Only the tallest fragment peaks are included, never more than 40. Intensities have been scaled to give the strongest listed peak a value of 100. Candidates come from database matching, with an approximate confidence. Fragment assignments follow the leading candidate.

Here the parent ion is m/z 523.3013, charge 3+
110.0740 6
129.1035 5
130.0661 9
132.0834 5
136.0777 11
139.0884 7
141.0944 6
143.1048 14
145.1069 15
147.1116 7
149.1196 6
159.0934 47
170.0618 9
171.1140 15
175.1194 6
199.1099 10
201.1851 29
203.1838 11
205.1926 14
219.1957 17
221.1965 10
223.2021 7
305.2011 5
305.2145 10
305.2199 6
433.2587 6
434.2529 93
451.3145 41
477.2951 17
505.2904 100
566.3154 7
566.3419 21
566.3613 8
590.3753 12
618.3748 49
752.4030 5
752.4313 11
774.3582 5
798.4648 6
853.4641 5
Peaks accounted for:
Imm-W	159.0934
b1	434.2529
y1	451.3145
a2	477.2951
b2	505.2904
y2	566.3419
a3	590.3753
b3	618.3748
y3	752.4313
b5-H2O	798.4648
y4	853.4641
Rank 1: (itraq8)-EALPTWDK(itraq8)
How sure: high, 99%
Modifications: an iTRAQ 8-plex tag on the N-terminus and an iTRAQ 8-plex tag on K8 | Molecular formula: C58[13C]14H114N16[15N]2O20 | Mass error: -3.0 ppm | Cleavages seen: 7 of 7 | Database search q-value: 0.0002 | Source protein: COP9 signalosome complex subunit 4 (COPS4, A0ABI7Y5P5) | Protein positions: 365-372 | Order taken from the database: none

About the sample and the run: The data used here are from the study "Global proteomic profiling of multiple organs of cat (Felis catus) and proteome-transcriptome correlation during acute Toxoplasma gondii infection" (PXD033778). Taxon: Felis catus. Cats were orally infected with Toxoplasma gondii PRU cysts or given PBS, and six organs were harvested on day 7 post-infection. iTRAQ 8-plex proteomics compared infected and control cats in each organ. Experimental condition: time: 7 days post-infection. Peptides were generated by digestion with trypsin. MS/MS acquired on TripleTOF 5600.